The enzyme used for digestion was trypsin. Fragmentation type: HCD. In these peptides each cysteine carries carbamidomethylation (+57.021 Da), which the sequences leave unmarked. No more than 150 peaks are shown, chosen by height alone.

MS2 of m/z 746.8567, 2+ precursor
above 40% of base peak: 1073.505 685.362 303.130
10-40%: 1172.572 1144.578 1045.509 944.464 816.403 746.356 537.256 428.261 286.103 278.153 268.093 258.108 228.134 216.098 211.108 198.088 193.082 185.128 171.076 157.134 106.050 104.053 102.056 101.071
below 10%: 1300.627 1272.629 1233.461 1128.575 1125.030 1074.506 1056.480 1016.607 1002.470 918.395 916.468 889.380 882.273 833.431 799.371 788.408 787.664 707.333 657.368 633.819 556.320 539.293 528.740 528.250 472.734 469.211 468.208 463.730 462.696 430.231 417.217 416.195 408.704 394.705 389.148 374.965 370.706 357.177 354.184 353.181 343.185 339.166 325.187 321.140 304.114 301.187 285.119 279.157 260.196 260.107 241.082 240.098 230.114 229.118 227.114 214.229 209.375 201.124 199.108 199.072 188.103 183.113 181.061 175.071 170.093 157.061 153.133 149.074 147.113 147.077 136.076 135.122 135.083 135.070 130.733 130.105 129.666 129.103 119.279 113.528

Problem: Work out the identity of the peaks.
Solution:
106.050 → y1
193.082 → y2
321.140 → y3
185.128 → b2
428.261 → b4
556.320 → b5
685.362 → b6
343.185 → b6++
816.403 → b7
408.704 → b7++
944.464 → b8
472.734 → b8++
1073.505 → b9
537.256 → b9++
1172.572 → b10
1300.627 → b11
175.071 → y2-H2O
303.130 → y3-H2O
304.114 → y3-NH3
539.293 → b5-NH3
799.371 → b7-NH3
463.730 → b8-H2O++
1056.480 → b9-NH3
528.250 → b9-H2O++
528.740 → b9-NH3++
157.134 → a2
657.368 → a6
788.408 → a7
916.468 → a8
1045.509 → a9
1144.578 → a10
1272.629 → a11
183.113 → int(LS-H2O)
188.103 → int(QS-CO)
198.088 → int(QS-H2O)
201.124 → int(LS)
211.108 → int(EV-H2O)
216.098 → int(QS)
228.134 → int(VQ)
229.118 → int(EV)
230.114 → int(QE-CO)
240.098 → int(QE-H2O)
258.108 → int(QE)
260.107 → int(MQ)
339.166 → int(QEV-H2O)
357.177 → int(QEV)
389.148 → int(QEM)
101.071 → Q immonium
102.056 → E immonium
104.053 → M immonium
1074.506 → b9 M+1

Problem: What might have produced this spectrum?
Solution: ALSRQEMQEVQSS
Certainty: 99%

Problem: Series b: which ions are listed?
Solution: b2, b4, b5, b6, b7, b8, b9, b10 and b11.

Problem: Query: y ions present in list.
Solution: y1, y2 and y3.

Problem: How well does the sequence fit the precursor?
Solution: From the calculated m/z, 746.8567, an error of +0.1 ppm follows.